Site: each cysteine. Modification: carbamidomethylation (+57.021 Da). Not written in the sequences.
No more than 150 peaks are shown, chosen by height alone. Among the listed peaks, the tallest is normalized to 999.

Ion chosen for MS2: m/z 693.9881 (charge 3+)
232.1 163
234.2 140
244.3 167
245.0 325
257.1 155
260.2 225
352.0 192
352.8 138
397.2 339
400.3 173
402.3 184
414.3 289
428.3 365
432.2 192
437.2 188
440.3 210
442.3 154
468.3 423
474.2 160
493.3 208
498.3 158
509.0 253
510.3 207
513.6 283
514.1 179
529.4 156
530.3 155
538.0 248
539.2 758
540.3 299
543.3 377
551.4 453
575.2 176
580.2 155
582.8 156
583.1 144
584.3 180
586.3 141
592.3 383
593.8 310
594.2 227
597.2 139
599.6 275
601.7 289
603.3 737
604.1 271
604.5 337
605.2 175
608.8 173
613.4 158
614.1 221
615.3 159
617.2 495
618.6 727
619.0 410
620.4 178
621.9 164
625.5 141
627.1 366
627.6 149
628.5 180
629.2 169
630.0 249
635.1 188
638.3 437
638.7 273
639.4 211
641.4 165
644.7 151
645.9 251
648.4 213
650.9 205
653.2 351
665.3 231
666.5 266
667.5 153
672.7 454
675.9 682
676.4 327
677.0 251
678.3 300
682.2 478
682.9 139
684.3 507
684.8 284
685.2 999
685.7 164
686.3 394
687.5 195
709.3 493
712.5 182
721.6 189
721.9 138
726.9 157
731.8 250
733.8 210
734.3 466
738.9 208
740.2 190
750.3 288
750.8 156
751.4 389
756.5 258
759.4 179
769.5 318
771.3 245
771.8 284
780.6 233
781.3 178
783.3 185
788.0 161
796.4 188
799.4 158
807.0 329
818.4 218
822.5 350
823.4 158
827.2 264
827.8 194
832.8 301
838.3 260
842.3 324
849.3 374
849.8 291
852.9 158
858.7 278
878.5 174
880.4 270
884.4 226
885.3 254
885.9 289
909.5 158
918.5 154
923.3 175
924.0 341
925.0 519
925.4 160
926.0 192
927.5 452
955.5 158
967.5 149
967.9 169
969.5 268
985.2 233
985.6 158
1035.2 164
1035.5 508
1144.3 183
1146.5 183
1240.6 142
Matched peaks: y2 (234.2), y3 (397.2), y4 (468.3), b11²⁺ (493.3), y5 (539.2), y5 isotope (540.3), b6 (543.3), b12²⁺ or a7 (586.3), y6 (638.3), y12²⁺ (641.4), b13²⁺ (650.9), b8 (685.2), y7 (709.3), b15²⁺ (721.9), y14²⁺ (734.3), y15²⁺ (769.5), b17²⁺ (807.0), b18²⁺ (842.3), y9 (909.5), b19²⁺ (924.0)
Candidate sequences:
1. AEAAEAAANGEWEAAVAAYSK: 90%
Theoretical neutral mass: 2078.9545 Da
Bond coverage: 13 of 20
Source protein: Uncharacterized protein (AB1Y20_004195, A0AB34J706)
Position in protein: 149-169

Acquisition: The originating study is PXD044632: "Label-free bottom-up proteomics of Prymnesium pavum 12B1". Source organism: Prymnesium parvum. Sample details: strain: 12B1; material: lyophilized cell pellet; extract: tryptic peptides (urea/SDS lysate). Enzyme used for proteolysis: trypsin. Data were collected with CID fragmentation on Orbitrap Fusion. The fragment scans are low resolution (about ±0.5 m/z).